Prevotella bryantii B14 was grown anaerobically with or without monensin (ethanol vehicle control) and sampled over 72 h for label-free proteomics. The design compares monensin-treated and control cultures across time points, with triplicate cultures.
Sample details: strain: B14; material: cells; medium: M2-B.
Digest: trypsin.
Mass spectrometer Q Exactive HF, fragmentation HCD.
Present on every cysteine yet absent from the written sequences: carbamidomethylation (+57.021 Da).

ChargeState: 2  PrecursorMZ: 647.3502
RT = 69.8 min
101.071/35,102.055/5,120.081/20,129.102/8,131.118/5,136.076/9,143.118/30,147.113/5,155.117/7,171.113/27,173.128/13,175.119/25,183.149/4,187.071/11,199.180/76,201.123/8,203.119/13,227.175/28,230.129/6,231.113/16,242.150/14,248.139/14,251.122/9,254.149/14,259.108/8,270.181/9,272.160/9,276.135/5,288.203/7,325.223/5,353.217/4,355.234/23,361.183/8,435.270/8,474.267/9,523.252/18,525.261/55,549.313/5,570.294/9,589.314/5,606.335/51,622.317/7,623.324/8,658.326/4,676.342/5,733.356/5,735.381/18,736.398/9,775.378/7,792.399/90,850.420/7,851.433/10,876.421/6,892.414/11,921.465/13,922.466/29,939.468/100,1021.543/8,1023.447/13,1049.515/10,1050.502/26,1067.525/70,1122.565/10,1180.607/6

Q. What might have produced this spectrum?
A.
  IIQFGEGNFLR	almost certain

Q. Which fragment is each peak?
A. Imm-Q = 101.071, Imm-E = 102.055, Imm-F = 120.081, y1 = 175.119, internal-GE = 187.071, a2 = 199.180, b2 = 227.175, internal-IQ = 242.150, internal-QF-28 = 248.139, internal-QF = 276.135, y2 = 288.203, b3 = 355.234, y3 = 435.270, y9-18(2+) = 525.261, y4 = 549.313, y5-17 = 589.314, y5 = 606.335, y6 = 735.381, y7-17 = 775.378, y7 = 792.399, y8-18 = 921.465, y8 = 939.468, y9-18 = 1049.515, y9-17 = 1050.502, y9 = 1067.525, y10 = 1180.607

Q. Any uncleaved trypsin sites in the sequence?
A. Zero missed sites.